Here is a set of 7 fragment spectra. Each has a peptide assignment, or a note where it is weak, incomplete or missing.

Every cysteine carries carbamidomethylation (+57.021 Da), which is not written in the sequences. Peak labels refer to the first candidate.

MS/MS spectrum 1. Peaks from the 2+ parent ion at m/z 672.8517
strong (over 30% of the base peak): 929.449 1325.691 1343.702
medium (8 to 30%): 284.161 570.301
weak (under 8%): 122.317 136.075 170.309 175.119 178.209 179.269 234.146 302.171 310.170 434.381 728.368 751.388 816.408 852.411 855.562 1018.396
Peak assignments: -
Suggested sequence: no peptide assigned

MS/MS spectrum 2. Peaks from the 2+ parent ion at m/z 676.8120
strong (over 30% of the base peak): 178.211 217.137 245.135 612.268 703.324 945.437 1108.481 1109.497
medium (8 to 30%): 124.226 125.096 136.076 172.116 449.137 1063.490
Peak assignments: 703.32 y6+, 945.44 y8+ +NQ, 1108.48 y9+ +Y, 245.14 b2+ +ML, 217.14 a2+, 136.08 imm(Y)
Suggested sequence: MLYNQPNSEEK
Conf.: 85%
Alternatives: none close
Share of listed intensity explained: 57%
Organism: Trichoplusia ni

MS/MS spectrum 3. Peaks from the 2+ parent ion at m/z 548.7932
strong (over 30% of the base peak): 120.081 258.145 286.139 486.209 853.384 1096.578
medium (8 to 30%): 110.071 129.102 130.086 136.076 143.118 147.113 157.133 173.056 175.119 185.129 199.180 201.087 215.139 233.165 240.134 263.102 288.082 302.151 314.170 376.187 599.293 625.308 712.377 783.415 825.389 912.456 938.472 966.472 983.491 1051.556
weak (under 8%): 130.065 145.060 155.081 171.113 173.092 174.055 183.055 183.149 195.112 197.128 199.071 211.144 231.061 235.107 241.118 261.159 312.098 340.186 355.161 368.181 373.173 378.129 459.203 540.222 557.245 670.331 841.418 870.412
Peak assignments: -
Suggested sequence: unknown

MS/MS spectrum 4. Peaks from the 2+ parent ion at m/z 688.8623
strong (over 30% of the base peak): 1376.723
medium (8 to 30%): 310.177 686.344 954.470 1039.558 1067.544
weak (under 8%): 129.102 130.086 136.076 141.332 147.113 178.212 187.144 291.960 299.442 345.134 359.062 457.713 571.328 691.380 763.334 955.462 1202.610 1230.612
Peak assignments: 147.11 y1+ +K, 310.18 y2+ +Y, 691.38 y7+, 571.33 b5+, 686.34 b6+ +D, 954.47 b10+, 1067.54 b11+ +L, 1230.61 b12+ +Y, 129.10 y1-H2O+, 130.09 y1-NH3+, 187.14 a2+, 1039.56 a11+, 1376.72 p+, 136.08 imm(Y)
Suggested sequence: TIAREDGPGGLYK
Conf.: 90%
Alternatives: none close
Share of listed intensity explained: 93%
Organism: Trichoplusia ni

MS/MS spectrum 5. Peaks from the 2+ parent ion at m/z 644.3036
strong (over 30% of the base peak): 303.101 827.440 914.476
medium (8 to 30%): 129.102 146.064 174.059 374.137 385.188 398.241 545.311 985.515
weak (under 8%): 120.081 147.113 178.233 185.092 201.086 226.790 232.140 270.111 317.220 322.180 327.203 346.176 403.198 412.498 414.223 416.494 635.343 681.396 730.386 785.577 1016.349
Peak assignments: -
Suggested sequence: unidentified

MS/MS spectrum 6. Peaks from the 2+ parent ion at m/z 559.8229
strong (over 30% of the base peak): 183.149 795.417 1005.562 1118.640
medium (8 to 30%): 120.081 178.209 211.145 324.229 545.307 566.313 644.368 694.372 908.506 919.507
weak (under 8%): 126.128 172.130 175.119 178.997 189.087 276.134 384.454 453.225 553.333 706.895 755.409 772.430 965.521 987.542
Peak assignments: 175.12 y1+ +R, 694.37 y5+, 795.42 y6+ +T, 908.51 y7+ +L, 1005.56 y8+ +P, 211.15 b2+ +IP, 324.23 b3+ +L, 987.54 y8-H2O+, 183.15 a2+, 1118.64 p+
Suggested sequence: IPLTMLM[Oxidation]KR
Conf.: 50%
Alternatives: IPLTM[Oxidation]LMKR (25%)

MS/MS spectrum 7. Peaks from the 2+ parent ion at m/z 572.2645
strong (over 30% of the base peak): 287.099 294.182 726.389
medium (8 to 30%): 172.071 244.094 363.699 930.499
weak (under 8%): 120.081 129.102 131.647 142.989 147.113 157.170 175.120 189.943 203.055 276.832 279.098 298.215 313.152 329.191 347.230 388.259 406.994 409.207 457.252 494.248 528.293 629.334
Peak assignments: -
Suggested sequence: no peptide assigned

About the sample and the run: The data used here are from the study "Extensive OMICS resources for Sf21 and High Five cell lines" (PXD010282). The study's record names Spodoptera frugiperda and Trichoplusia ni. For digestion, trypsin was used. Fragments with a clear isotope pattern were recalculated as singly charged ions.